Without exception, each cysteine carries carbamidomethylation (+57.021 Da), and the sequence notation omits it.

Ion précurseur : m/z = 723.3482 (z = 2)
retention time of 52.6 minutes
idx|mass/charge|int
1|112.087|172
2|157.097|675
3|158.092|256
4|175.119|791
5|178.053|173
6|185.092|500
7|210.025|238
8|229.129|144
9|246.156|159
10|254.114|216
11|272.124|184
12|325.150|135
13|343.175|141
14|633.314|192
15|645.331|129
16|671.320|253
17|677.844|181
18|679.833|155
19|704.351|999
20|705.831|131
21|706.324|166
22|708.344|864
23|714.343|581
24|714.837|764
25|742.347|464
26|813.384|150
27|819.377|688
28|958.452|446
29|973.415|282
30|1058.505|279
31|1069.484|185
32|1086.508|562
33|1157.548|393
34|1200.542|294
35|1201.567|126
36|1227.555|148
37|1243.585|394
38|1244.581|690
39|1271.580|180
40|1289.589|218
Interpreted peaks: y1 +R (175.12), y2 +A (246.16), y5 +CLN (633.31), y6 +A (704.35), y7 +D (819.38), y12++ (679.83), b2 +SP (185.09), b3 +S (272.12), b7 (742.35), b8 +A (813.38), b9 +C (973.42), b10 +L (1086.51), b11 +N (1200.54), b12 +A (1271.58), y1-NH3 (158.09), y2-NH3 (229.13), y3-NH3 (343.18), y8-NH3 (958.45), y10-NH3 (1157.55), y11-H2O (1243.59), y11-NH3 (1244.58), y12-NH3++ (671.32), b3-H2O (254.11), b4-H2O (325.15), a2 (157.10), a10 (1058.51), prec-H2O++ (714.34), prec-NH3++ (714.84), R-NH3 immonium (112.09)
Candidate: SPSAQRDACLNAR, probability 0.99
PTMs: only the fixed ones | Chemical formula: C56H96N22O21S | Calculated monoisotopic mass: 1444.6841 Da | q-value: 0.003 | From protein: Sarcoplasmic/endoplasmic reticulum calcium ATPase 2 (Atp2a2, O55143) | Residues whose order the peaks leave open: A4-R6

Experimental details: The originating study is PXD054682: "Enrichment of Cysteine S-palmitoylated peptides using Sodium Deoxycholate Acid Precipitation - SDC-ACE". Species in the dataset: Acyrthosiphon pisum and Mus musculus. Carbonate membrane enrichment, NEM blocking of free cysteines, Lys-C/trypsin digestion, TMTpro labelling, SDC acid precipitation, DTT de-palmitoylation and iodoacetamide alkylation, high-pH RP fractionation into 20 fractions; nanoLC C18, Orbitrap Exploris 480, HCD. Recorded for this sample: material: tissue membrane protein fraction (pooled TMT mix of six tissues); tmt channels: kidney, heart, brain, liver, brown adipose tissue, white adipose tissue (2 replicates each), tissue mixture; extract: SDC-ACE enriched de-palmitoylated peptides; method: TMTpro labelling, high pH RP fractionation, Orbitrap Exploris 480, HCD; fraction: high pH fraction 02. The digestion used trypsin. Fragmentation used: HCD.